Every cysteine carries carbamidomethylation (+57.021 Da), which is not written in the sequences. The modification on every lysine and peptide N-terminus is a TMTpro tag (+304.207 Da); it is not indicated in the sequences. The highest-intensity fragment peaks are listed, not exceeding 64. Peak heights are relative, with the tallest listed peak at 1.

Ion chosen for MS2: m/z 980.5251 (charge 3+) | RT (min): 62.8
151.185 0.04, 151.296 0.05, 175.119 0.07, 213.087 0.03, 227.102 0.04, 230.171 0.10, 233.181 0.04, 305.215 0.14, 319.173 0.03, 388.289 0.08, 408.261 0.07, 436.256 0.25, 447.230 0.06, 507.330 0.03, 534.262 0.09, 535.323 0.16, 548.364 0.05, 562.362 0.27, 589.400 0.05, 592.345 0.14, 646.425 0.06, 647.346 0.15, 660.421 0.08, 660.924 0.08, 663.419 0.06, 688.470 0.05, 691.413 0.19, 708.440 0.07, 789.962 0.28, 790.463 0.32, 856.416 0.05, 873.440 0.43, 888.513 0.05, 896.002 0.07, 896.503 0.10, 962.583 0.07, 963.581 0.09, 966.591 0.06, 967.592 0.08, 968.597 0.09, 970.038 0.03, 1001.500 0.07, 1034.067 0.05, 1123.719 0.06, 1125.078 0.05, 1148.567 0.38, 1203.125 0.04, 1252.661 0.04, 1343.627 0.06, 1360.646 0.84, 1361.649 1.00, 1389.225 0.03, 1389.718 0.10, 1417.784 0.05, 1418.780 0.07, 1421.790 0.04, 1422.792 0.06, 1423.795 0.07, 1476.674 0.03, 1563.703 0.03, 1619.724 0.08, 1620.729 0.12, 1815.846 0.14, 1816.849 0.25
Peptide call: MVGVKPVGSDPDFQPELSGAGSR as its M+1 isotope, probability 0.85
Mods: only the fixed ones; Molecular formula: C116[13C]14H210N30[15N]4O40S; Theoretical neutral mass: 2937.5515 Da; Protein match: Thioredoxin-like protein 1 (TXNL1, O43396); Protein positions: 1-23; Order taken from the database: P6-V7, G8-D10, P11-D12, P15-E16, G19-A20, G21-S22
Peak assignments: y13 iso1 = 1361.649, y13 = 1360.646, y9 = 873.440, y11 = 1148.567, b10(2+) iso1 = 790.463, b10(2+) = 789.962, b5(2+) = 562.362, b1 = 436.256, y18 iso1 = 1816.849, b4 = 691.413, b2 = 535.323, y7 = 647.346, intact tag = 305.215, b3 = 592.345, y18 = 1815.846, y16 iso1 = 1620.729, b12(2+) iso1 = 896.503, y6 = 534.262, b7(2+) iso1 = 660.924, b7(2+) = 660.421, y16 = 1619.724, y10 = 1001.500, b12(2+) = 896.002, y1 = 175.119, a1 = 408.261, a4 = 663.419, y5 = 447.230, b5 = 1123.719, y13-17 = 1343.627, y9-17 = 856.416, GVK internal = 589.400, VGVK internal = 688.470, PE internal = 227.102, a2 = 507.330, y3 = 319.173, DP internal = 213.087

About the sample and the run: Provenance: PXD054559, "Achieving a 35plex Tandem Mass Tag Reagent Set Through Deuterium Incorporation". Sample organism: Homo sapiens. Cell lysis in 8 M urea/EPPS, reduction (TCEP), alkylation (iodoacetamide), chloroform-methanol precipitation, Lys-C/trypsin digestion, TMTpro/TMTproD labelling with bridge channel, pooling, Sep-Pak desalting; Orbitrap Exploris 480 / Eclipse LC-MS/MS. Recorded for this sample: material: cells. The proteins had been digested by trypsin. Spectra were acquired by HCD fragmentation.